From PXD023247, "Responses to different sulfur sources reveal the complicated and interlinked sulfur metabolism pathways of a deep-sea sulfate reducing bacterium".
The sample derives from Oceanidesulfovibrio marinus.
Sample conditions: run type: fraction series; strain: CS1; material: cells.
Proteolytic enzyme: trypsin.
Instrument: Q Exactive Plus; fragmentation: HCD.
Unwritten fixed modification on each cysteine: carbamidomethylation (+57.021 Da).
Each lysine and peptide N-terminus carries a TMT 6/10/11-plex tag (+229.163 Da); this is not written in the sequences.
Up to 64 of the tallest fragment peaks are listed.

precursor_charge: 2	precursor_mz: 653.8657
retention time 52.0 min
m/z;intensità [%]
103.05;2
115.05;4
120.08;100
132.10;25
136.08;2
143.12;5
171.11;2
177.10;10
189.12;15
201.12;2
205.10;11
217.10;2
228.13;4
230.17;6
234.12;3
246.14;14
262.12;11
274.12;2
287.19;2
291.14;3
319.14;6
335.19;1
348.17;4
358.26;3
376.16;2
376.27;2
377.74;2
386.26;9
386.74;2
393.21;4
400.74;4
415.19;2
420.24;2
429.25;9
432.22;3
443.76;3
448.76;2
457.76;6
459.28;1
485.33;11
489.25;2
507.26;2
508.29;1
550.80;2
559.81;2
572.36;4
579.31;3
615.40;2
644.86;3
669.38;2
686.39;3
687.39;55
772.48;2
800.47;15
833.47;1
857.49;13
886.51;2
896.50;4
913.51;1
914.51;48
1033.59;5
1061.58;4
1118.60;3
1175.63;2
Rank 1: GVVSDIGGFGGL
Certainty: very strong, 99%
Precursor error: +2.8 ppm
Matched intensity: 83%
Protein: Phosphoribosylformylglycinamidine cyclo-ligase (purM, A0A6P1ZDC3)
Location: 36-47
Protein's organism: Oceanidesulfovibrio marinus
Measured neutral mass: 1305.717 Da
Order taken from the database: none
Assigned peaks:
y1	132.10
y2	189.12
y3	246.14
y4	393.21
y6	507.26
b1	287.19
b2	386.26
b3	485.33
b4	572.36
b5	687.39
b6	800.47
b7	857.49
b8	914.51
b9	1061.58
b10	1118.60
b11	1175.63
y2-H2O	171.11
y3-H2O	228.13
b5-H2O	669.38
b8-H2O	896.50
a2	358.26
a6	772.48
a8	886.51
a9	1033.59
precursor-H2O 2+	644.86
internal GG	115.05
internal GF-CO	177.10
internal GF	205.10
internal GGF	262.12
internal GGFG	319.14
imm. F	120.08
intact tag	230.17